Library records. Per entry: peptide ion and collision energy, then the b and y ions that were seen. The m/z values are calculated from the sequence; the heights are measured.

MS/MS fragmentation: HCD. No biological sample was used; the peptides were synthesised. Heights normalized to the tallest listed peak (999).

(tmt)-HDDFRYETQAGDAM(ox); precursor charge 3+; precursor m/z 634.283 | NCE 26
(166.053 849) = y1
(237.090 340) = y2
(352.117 50) = y3
(409.139 70) = y4
(450.730 30) = b5^2
(480.176 70) = y5
(482.256 30) = b2
(532.262 10) = b6^2
(596.783 110) = b7^2
(597.283 230) = b3
(647.307 80) = b8^2
(711.336 370) = b9^2
(746.855 320) = b10^2
(775.365 200) = b11^2
(832.879 999) = b12^2
(868.397 889) = b13^2

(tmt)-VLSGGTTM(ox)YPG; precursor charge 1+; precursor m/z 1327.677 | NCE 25
(173.092 10) = y2
(329.239 170) = b1
(336.155 20) = y3
(442.323 280) = b2
(529.355 270) = b3
(586.376 130) = b4
(643.398 150) = b5
(744.445 300) = b6
(799.329 30) = y8
(845.493 380) = b7
(886.361 50) = y9
(992.528 539) = b8
(999.445 80) = y10
(1155.592 999) = b9
(1252.645 30) = b10

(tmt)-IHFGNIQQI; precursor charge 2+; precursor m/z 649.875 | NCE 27
(132.102 20) = y1
(260.160 240) = y2
(342.705 10) = b4^2
(343.254 40) = b1
(388.219 100) = y3
(399.727 240) = b5^2
(456.269 290) = b6^2
(480.313 120) = b2
(501.303 20) = y4
(520.298 849) = b7^2
(584.327 999) = b8^2
(627.382 90) = b3
(684.403 30) = b4
(798.446 120) = b5
(819.436 10) = y7
(911.530 230) = b6
(1039.589 240) = b7

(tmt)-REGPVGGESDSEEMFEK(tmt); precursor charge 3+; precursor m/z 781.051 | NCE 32
(193.639 10) = b1^2
(258.161 20) = b2^2
(286.671 20) = b3^2
(326.697 40) = y3^2
(335.198 20) = b4^2
(376.276 410) = y1
(384.732 50) = b5^2
(386.271 40) = b1
(413.243 30) = b6^2
(441.753 30) = b7^2
(505.318 500) = y2
(515.314 50) = b2
(521.260 10) = y6^2
(549.791 70) = b9^2
(572.335 30) = b3
(607.304 999) = b10^2
(650.820 160) = b11^2
(652.387 639) = y3
(715.341 410) = b12^2
(768.457 40) = b5
(779.863 719) = b13^2
(783.427 360) = y4
(825.478 20) = b6
(836.882 10) = y13^2
(845.383 250) = b14^2
(882.500 20) = b7
(912.470 210) = y5
(913.919 10) = y15^2
(918.917 80) = b15^2
(983.439 60) = b16^2
(1011.542 40) = b8
(1041.512 60) = y6
(1098.574 10) = b9
(1128.544 170) = y7
(1213.601 70) = b10
(1243.571 30) = y8
(1300.633 20) = b11
(1330.603 30) = y9
(1429.676 30) = b12
(1558.718 30) = b13
(1573.689 10) = y12
(1689.759 10) = b14

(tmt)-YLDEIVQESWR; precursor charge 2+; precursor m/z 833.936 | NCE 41
(175.119 599) = y1
(361.198 140) = y2
(393.234 490) = b1
(448.230 370) = y3
(506.318 160) = b2
(577.273 90) = y4
(621.345 739) = b3
(705.331 100) = y5
(750.387 999) = b4
(804.400 120) = y6
(863.471 569) = b5
(917.484 180) = y7
(962.540 240) = b6
(1046.526 420) = y8
(1090.598 70) = b7
(1161.553 130) = y9
(1219.641 40) = b8
(1274.638 150) = y10
(1306.673 20) = b9

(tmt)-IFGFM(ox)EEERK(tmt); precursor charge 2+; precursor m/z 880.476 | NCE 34
(343.254 999) = b1
(376.276 689) = y1
(490.323 360) = b2
(532.377 270) = y2
(547.344 300) = b3
(661.419 370) = y3
(692.842 40) = b9^2
(694.413 220) = b4
(790.462 160) = y4
(841.448 30) = b5
(919.505 90) = y5
(1099.533 30) = b7

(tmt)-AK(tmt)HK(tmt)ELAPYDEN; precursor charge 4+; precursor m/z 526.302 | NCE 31
(133.061 300) = y1
(262.103 20) = y2
(384.932 20) = b4^3
(427.946 70) = b5^3
(465.641 180) = b6^3
(489.320 989) = b7^3
(521.671 80) = b8^3
(576.025 280) = b9^3
(614.368 999) = b10^3
(637.246 20) = y5
(641.416 10) = b5^2
(657.382 549) = b11^3
(697.958 20) = b6^2
(733.477 60) = b7^2
(921.048 20) = b10^2

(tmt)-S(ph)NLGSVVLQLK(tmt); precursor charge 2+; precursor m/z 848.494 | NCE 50
(376.276 999) = y1
(397.169 220) = b1
(489.360 490) = y2
(511.211 50) = b2
(617.418 200) = y3
(681.317 60) = b4
(730.502 200) = y4
(829.571 70) = y5
(1072.693 50) = y8

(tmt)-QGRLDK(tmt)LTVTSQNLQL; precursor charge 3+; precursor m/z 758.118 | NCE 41
(132.102 415) = y1
(260.160 200) = y2
(286.179 123) = b3^2
(358.229 231) = b1
(400.235 769) = b5^2
(415.250 92) = b2
(571.351 169) = b3
(578.864 354) = b6^2
(635.406 384) = b7^2
(685.930 707) = b8^2
(735.464 492) = b9^2
(785.988 569) = b10^2
(799.462 999) = b5
(829.504 554) = b11^2
(893.533 676) = b12^2
(950.554 922) = b13^2

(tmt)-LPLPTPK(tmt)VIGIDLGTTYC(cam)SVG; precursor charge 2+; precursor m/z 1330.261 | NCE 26
(343.254 829) = b1
(422.170 70) = y4
(553.391 470) = b3
(686.281 70) = y6
(751.492 290) = b5
(794.534 120) = b11^2
(852.047 649) = b12^2
(908.589 130) = b13^2
(937.100 110) = b14^2
(957.435 190) = y9
(987.624 90) = b15^2
(1038.148 420) = b16^2
(1054.069 100) = y18^2
(1072.462 130) = y10
(1119.679 430) = b17^2
(1159.137 749) = y20^2
(1199.695 350) = b18^2
(1205.802 90) = b7
(1242.567 130) = y12
(1243.211 400) = b19^2
(1292.745 999) = b20^2
(1304.871 120) = b8
(1417.955 190) = b9
(1588.060 150) = b11
(1703.087 130) = b12

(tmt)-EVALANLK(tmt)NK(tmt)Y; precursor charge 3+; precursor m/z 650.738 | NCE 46
(359.213 979) = b1
(458.281 639) = b2
(529.318 999) = b3
(539.339 190) = y2
(562.366 40) = y5^2
(642.402 559) = b4
(649.416 30) = b8^2
(653.382 260) = y3
(654.906 20) = y7^2
(706.437 30) = b9^2
(713.440 350) = b5
(796.500 30) = y10^2
(827.482 350) = b6
(940.567 120) = b7
(1010.640 50) = y4
(1237.767 40) = y6
(1308.804 40) = y7